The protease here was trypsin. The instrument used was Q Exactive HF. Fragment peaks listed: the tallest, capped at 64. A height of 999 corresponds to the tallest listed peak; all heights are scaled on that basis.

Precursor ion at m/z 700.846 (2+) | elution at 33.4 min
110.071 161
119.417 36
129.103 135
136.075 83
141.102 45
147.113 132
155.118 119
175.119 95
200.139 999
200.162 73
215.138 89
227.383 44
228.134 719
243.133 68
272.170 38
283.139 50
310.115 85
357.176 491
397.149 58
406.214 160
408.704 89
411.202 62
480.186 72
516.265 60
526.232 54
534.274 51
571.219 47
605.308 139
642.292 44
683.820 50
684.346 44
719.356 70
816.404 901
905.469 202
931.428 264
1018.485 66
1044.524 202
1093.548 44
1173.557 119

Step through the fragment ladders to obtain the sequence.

Given a precursor m/z of 700.846 and a charge of 2+, the neutral mass equals 1399.677 Da.

y ions, from the C-terminus, starting at water plus a proton (19.018):
y1 147.113: +128.095 = K
y3 406.214: +259.101 = a gap that may be C(+57.02) + V, or M + Q (this step gives no order)
y4 534.274: +128.060 = Q
y5 605.308: +71.034 = A
y6 719.356: +114.048 = N
y7 816.404: +97.048 = P
y8 931.428: +115.024 = D
y9 1044.524: +113.096 = L/I
y10 1173.557: +129.033 = E
Whole peptide (MH+) minus the last y ion: 227.13 = a gap that may be A + R, or L/I + N, or Q + V (this step gives no order)

Reading from the N-terminal end, the b series starts at a proton (1.007):
b2 228.134: +227.127 = a gap that may be A + R, or L/I + N, or Q + V (this step gives no order)
b3 357.176: +129.042 = E

These steps get as far as <227.127>ELDPNAQ<259.101>K, leaving the gaps open. Leu and Ile weigh the same, so both are written L.

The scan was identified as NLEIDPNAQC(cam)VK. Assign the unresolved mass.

- NL: calculated 227.127, observed 227.127
- C(cam)V: calculated 259.099, observed 259.101
Its calculated mass is 1399.677 Da, and the precursor gives 1399.677.

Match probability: 99%
Annotation: y1-H2O 129.103 | y1 147.113 | a2 200.139 | internal LE-CO 215.138 | b2 228.134 | internal LE 243.133 | internal PNA 283.139 | b3 357.176 | y3 406.214 | y7^2+ 408.704 | internal PNAQ 411.202 | y4 534.274 | y5 605.308 | y6 719.356 | y7 816.404 | y8 931.428 | y9 1044.524 | y10 1173.557